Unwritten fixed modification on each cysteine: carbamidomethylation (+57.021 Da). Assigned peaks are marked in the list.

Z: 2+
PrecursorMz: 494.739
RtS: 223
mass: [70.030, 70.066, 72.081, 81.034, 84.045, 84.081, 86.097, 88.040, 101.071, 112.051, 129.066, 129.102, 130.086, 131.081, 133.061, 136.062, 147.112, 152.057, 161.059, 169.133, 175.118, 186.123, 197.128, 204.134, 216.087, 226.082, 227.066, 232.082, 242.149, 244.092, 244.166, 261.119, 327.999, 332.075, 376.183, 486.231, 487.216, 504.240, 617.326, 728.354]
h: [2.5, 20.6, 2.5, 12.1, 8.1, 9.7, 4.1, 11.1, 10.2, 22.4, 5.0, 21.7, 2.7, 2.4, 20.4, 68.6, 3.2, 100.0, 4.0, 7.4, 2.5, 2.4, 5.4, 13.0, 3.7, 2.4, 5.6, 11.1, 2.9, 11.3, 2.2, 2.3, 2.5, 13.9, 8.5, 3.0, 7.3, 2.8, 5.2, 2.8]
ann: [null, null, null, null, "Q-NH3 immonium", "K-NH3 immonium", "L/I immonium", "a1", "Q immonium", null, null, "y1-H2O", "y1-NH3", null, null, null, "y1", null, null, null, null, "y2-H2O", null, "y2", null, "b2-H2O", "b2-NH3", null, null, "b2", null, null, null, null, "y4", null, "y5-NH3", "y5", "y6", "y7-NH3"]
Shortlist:
- DQQLQGDGK (prob. 99%)
Molecular formula: C39H65N13O17
Backbone bonds with an ion: 6 of 8
Protein: SERPINE1 mRNA-binding protein 1 (Serbp1, Q9CY58)
Protein's organism: Mus musculus
Precursor neutral mass: 987.463 Da
Peptide ends: one end was not made by the enzyme
Residues the ladder does not order: D1-Q2, G6-D7

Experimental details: Sample: Mus musculus. Proteolysis: trypsin. Acquisition instrument: Q Exactive.